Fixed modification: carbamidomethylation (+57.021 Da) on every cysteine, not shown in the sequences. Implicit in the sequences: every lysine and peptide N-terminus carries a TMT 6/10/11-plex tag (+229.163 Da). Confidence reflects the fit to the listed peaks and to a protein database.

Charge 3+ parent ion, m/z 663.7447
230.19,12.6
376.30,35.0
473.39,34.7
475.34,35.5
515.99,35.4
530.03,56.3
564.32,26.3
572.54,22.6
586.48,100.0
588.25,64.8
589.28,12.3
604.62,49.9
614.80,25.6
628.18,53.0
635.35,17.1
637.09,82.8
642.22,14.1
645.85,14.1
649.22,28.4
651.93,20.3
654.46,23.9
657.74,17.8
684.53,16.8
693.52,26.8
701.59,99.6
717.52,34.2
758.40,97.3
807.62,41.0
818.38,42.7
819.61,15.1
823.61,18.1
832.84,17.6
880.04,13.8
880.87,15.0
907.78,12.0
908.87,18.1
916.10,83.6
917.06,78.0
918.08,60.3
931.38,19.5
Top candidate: NEDKILTIEVK
Confidence: 99%
Modifications: only the fixed ones
Formula: C81[13C]12H160N17[15N]3O26
Calculated monoisotopic mass: 1988.2126 Da
Precursor error: -0.2 ppm
Intensity explained: 59%
Cleavages seen: 8 of 10
Species: Homo sapiens
Peak identities: 586.48: b6++, 701.59: y8++, 758.40: b9++, 637.09: b7++, 588.25: b3, 530.03: b5++, 604.62: y3, 818.38: y5, 807.62: b10++, 475.34: y2, 376.30: y1, 473.39: b2 or b4++, 717.52: y4, 693.52: b8++, 931.38: y6, 823.61: y10++, 657.74: p-H2O+++, 684.53: b8-H2O++, 589.28: b3 13C

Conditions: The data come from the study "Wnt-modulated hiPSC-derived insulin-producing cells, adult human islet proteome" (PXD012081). Organism of origin: Homo sapiens. Experimental condition: run type: fraction series; material: hiPSC-derived pancreatic endocrine cells and adult pancreatic islets (mixed in TMT pool); extract: basic pH reversed-phase peptide fraction. Proteolysis: trypsin. Acquired on Orbitrap Fusion with CID. Fragments were measured at unit resolution, so match them within 0.5 m/z.